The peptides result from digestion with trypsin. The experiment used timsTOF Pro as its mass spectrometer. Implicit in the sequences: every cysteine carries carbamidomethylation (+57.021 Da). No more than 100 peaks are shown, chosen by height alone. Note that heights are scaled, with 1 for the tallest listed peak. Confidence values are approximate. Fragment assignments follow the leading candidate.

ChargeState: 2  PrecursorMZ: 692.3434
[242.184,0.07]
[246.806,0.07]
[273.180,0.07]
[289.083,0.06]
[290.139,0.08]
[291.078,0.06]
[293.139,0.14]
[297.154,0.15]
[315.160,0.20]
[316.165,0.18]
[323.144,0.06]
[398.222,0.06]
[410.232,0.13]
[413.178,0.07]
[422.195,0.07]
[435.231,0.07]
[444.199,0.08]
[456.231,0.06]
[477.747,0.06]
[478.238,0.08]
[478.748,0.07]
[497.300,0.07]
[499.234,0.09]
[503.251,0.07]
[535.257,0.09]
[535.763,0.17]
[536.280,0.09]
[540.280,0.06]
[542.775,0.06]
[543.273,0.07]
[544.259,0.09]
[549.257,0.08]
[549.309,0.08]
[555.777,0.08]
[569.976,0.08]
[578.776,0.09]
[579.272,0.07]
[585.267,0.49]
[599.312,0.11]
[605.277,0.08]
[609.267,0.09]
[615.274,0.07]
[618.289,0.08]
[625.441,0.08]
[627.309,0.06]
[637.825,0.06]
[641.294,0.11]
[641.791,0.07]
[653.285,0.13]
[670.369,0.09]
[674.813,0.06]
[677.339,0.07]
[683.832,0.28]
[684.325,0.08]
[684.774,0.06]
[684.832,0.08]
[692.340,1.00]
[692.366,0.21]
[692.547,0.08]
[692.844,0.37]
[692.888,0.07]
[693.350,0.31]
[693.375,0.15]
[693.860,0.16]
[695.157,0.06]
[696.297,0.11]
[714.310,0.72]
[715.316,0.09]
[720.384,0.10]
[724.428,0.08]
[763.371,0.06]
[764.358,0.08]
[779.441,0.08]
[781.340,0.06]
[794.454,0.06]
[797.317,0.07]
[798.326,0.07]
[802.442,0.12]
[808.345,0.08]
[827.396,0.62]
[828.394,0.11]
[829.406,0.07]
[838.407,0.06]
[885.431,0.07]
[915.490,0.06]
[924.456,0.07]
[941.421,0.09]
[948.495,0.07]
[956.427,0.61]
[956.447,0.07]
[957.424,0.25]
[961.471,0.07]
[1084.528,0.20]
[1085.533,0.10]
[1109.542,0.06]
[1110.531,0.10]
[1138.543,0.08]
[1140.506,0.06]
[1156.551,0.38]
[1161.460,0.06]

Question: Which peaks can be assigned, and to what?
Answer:
precursor^2+: 692.34
y6: 714.31
y7: 827.40
y5: 585.27
y10: 1156.55
precursor^2+ iso1: 692.84
precursor^2+ iso2: 693.35
precursor-NH3^2+: 683.83
b3: 315.16
b3-H2O: 297.15
b4-H2O: 410.23
y7 iso1: 828.39
y6-H2O: 696.30
y10^2+: 578.78
b6: 670.37
y6 iso1: 715.32
y9^2+: 535.26
y10-H2O: 1138.54
y2: 290.14
b11^2+: 605.28
b9-H2O^2+: 503.25
y8: 956.45

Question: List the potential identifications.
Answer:
#1 LNSLELESHADR (confident)

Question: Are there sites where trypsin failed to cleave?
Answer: None were missed.